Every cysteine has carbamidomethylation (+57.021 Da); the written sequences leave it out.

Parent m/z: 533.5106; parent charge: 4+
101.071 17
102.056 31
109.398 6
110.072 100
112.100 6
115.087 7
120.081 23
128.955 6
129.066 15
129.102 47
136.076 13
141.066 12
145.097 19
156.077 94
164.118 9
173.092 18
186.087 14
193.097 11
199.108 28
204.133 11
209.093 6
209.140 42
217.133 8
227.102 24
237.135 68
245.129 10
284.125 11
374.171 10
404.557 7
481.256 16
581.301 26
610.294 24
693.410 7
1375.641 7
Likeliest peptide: HVPFEPEGAGGAASDKPGGTIH
Posterior probability: 0.60
Runners-up: anything else (prob. 0.40)
Measured neutral mass: 2130.013 Da
Peak labels: 101.071 is GA-CO internal | 102.056 is imm(E) | 110.072 is imm(H) | 120.081 is imm(F) | 129.066 is GA internal | 156.077 is y(1)+ | 186.087 is GAG internal | 199.108 is EP-CO internal | 209.093 is EP-H2O internal | 209.140 is a(2)+ | 217.133 is PF-CO internal | 227.102 is EP internal | 237.135 is b(2)+ | 245.129 is PF internal | 284.125 is PEG internal | 374.171 is PFE internal | 481.256 is b(4)+ | 581.301 is y(6)+ | 610.294 is b(5)+

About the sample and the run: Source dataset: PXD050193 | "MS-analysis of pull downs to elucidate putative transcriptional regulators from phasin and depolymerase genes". The sample was sourced from Cupriavidus necator H16. The sample: strain: Re2058/pCB113 (derived from H16); material: promoter pull-down eluate from crude protein extract; medium: mineral salts medium with canola oil and urea; treatment: promoter DNA pull-down. Enzyme: trypsin. Mass spectrometer: Q Exactive HF. Multiply charged fragments may be listed at their singly charged m/z, since the data were charge-deconvoluted.